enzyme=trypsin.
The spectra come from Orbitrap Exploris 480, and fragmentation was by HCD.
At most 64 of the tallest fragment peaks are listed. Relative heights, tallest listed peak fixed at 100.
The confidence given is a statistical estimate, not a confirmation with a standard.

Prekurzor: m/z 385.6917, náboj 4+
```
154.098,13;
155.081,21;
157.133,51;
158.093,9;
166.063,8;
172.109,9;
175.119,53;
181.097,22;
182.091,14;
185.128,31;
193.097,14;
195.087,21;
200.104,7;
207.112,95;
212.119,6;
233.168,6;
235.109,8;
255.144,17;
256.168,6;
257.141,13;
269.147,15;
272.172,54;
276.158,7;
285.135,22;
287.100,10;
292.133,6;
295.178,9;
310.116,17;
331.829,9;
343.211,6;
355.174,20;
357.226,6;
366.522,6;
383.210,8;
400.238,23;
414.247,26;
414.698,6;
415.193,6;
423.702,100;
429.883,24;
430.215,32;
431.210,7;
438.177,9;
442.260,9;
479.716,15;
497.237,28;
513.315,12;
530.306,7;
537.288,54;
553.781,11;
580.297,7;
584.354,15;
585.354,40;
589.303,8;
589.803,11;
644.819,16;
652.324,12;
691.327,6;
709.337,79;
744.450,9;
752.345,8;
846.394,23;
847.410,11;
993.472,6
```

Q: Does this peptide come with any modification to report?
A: None to report.

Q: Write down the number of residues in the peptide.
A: 13 residues long.

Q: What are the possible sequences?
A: AYQALFHGDHQPR [secure]

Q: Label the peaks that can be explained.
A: 158.093 y1-NH3; 172.109 int(QA-CO); 175.119 y1; 195.087 int(HG); 200.104 int(QA); 207.112 a2; 235.109 b2; 255.144 y2-NH3; 257.141 int(FH-CO); 269.147 y4^2+; 272.172 y2; 285.135 int(FH); 310.116 int(HGD); 331.829 y8^3+; 355.174 y6^2+; 383.210 y3-NH3; 400.238 y3; 414.698 y7-H2O^2+; 415.193 y7-NH3^2+; 423.702 y7^2+; 438.177 int(GDHQ); 497.237 y8^2+; 537.288 y4; 553.781 y9^2+; 580.297 y10-H2O^2+; 589.303 y10^2+; 589.803 y10^2+ M+1; 644.819 y11-NH3^2+; 652.324 y5; 691.327 y6-H2O; 709.337 y6; 846.394 y7; 993.472 y8
Probable co-eluting peptide: ALAVAAPR (2+, m/z 384.74): 185.128 b2; 256.168 b3; 343.211 y3; 414.247 y4; 513.315 y5; 584.354 y6